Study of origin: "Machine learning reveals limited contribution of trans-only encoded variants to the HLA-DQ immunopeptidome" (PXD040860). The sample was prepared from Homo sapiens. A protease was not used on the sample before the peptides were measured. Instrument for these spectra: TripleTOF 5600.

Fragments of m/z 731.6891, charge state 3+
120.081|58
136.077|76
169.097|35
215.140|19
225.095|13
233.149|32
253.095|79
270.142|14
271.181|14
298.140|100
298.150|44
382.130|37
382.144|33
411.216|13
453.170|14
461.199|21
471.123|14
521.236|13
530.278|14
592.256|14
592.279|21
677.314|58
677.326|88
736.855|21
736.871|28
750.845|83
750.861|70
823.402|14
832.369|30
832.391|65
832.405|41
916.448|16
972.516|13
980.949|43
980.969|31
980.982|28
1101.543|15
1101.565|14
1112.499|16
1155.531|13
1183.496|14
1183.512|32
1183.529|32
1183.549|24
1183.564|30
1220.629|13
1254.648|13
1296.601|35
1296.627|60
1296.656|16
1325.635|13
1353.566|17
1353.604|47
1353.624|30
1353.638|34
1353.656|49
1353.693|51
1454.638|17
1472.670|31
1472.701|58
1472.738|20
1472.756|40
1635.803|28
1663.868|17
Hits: {"DHEATLRCWALGFYPAEIT": "99%"}
PTMs: none
Calculated monoisotopic mass: 2192.0361 Da
Precursor error: +4.3 ppm
Share of listed intensity explained: 45%
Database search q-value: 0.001
Peak assignments: 233.149 y2, 530.278 y5, 253.095 b2, 382.130 b3, 453.170 b4, 823.402 b7, 1112.499 b9, 1183.529 b10, 592.279 b10^2+, 1296.627 b11, 1353.638 b12, 677.326 b12^2+, 750.861 b13^2+, 832.391 b14^2+, 916.448 b16^2+, 980.949 b17^2+, 215.140 y2-18, 225.095 a2, 1155.531 a10, 1325.635 a12, 298.140 internal PAE, 461.199 internal YPAE, 120.081 immonium F, 136.077 immonium Y